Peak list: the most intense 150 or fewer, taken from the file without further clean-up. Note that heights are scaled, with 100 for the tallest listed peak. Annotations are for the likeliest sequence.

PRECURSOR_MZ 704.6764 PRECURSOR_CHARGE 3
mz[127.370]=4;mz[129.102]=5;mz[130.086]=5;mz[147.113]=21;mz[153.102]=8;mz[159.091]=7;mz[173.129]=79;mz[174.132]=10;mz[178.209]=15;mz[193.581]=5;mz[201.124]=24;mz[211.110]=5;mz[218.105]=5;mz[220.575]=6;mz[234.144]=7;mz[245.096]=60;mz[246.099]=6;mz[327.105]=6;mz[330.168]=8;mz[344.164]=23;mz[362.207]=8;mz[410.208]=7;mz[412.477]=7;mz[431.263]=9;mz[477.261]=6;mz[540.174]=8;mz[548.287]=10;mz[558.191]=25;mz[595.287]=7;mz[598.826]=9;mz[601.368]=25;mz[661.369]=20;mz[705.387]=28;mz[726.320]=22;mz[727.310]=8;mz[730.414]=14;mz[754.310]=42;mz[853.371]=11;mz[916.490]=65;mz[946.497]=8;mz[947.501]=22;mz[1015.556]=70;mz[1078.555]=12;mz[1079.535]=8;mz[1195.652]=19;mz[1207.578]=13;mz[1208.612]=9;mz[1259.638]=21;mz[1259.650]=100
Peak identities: 147.113 = y1 +K | 431.263 = y4 +NAV | 601.368 = y6 +GL | 730.414 = y7 +E | 916.490 = y8 +W | 1015.556 = y9 +V | 1259.650 = y11 +PM(ox) | 327.105 = b2 +YM(diox) | 558.191 = b5 +SSG | 754.310 = b7 +PV | 853.371 = b8 +V | 129.102 = y1-H2O | 130.086 = y1-NH3 | 1195.652 = y11-CH4SO | 540.174 = b5-H2O | 726.320 = a7 | 245.096 = int(PM(ox)) | 344.164 = int(VPM(ox)) | 159.091 = Imm-W | 246.099 = int(PM(ox)) iso1
Proposed peptide: YM(diox)SSGPVVPM(ox)VWEGLNAVK, 75% or YM(diox)SSGPVVP(ox)MVWEGLNAVK, 10%

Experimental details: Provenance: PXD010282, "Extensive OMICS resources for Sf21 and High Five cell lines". Organisms in this study: Spodoptera frugiperda and Trichoplusia ni. Recorded for this sample: strain: High Five; material: cells; extract: tryptic peptides, high pH reversed-phase prefractionated; method: MaxQuant Andromeda peak list, HCD FTMS. Digestion enzyme: trypsin. Peaks come from MaxQuant's processed lists, in which most multiply charged fragments are given as 1+.